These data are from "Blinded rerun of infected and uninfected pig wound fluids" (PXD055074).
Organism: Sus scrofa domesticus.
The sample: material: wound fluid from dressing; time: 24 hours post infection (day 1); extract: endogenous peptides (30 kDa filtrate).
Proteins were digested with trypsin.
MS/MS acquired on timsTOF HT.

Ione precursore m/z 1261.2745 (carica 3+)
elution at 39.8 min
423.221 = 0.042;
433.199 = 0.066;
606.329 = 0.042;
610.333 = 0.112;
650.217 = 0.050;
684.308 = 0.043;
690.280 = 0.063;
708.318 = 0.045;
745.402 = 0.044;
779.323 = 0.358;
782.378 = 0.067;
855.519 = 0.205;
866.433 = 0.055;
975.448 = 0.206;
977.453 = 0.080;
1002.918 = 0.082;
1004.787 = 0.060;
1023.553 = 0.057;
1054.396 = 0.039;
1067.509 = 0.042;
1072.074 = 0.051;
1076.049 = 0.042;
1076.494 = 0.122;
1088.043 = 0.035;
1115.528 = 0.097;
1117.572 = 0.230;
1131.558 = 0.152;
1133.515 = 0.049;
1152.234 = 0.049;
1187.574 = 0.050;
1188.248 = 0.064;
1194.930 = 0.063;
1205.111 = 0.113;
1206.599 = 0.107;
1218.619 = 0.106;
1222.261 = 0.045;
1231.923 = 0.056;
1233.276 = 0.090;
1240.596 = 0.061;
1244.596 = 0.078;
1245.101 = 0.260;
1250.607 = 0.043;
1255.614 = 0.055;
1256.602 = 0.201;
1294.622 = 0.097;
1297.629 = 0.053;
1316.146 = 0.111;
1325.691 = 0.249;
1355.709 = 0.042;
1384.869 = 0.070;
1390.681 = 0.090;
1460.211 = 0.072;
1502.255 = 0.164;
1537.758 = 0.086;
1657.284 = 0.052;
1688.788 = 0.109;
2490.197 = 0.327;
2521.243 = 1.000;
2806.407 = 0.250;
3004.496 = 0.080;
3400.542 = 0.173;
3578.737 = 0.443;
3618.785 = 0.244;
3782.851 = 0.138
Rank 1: EEIPPADLSDQVPDTESETKILLQGTPVAQM[Oxidation]VEDA
How sure: fairly high, 90%
Modified residues: oxidation on M31 | Formula: C161H261N39O63S | Monoisotopic mass: 3780.8139 Da | Bonds covered: 11 of 34 | Measured neutral mass: 3780.802 Da | Termini: one end was not made by the enzyme | Order not fixed by the main ion series: E1-P4, P5-D10, Q11-V12, P13-T15, E16-L23, P27-V28, Q30-M31, V32-A35
Labelled peaks: 433.20: y4+, 690.28: y6-H2O+, 779.32: y7+, 975.45: y9+, 1067.51: b10+, 1076.49: y10+, 1088.04: y20++, 1133.52: y11+, 1187.57: y22-NH3++, 1244.60: y23++, 1255.61: p-NH3+++, 1294.62: b12+, 1316.15: b24-H2O++, 1502.26: b28++, 1537.76: b29++, 1657.28: y31++, 2521.24: b23+